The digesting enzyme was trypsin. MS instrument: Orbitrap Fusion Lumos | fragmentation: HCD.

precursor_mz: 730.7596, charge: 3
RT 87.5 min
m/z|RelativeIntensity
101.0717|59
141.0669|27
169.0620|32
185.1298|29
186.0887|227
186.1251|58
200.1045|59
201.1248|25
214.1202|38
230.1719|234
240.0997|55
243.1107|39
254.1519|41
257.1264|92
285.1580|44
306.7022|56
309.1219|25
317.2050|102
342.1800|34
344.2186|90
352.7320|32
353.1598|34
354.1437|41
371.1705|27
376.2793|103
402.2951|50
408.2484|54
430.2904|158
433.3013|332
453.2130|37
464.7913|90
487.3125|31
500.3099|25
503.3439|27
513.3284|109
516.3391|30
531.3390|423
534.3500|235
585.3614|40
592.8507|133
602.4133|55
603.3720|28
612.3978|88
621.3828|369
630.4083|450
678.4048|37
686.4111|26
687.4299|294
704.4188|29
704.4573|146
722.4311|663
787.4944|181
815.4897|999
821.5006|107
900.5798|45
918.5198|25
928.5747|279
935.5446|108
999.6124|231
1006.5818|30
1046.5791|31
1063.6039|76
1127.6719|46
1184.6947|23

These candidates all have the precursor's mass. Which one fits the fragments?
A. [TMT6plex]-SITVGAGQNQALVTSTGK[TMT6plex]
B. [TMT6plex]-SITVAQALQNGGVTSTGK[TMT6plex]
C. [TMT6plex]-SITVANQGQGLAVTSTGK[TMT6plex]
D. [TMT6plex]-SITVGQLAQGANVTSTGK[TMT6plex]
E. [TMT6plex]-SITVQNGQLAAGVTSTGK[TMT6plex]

D: [TMT6plex]-SITVGQLAQGANVTSTGK[TMT6plex]. Counting the matched b and y ions gives 12 for A, 11 for B, 11 for C, 19 for D and 10 for E.

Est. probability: 0.99
Explained peaks: imm Q 101.0717, internal LA 185.1298, internal GQ 186.0887, internal NV-CO 186.1251, internal AQ 200.1045, internal TV 201.1248, internal NV 214.1202, tag ion 230.1719, internal GAN 243.1107, internal AQG 257.1264, internal VGQ 285.1580, b1 317.2050, internal GANV 342.1800, internal QGAN 371.1705, y1 376.2793, a2 402.2951, b2 430.2904, y2 433.3013, a3 503.3439, b3-H2O 513.3284, y3-H2O 516.3391, b3 531.3390, y3 534.3500, a4 602.4133, y4-H2O 603.3720, b4-H2O 612.3978, y4 621.3828, b4 630.4083, b5 687.4299, y5-H2O 704.4188, y5 722.4311, a6 787.4944, b6 815.4897, y6 821.5006, a7 900.5798, y7-NH3 918.5198, b7 928.5747, y7 935.5446, b8 999.6124, y8 1006.5818, y9-NH3 1046.5791, y9 1063.6039, b9 1127.6719, b10 1184.6947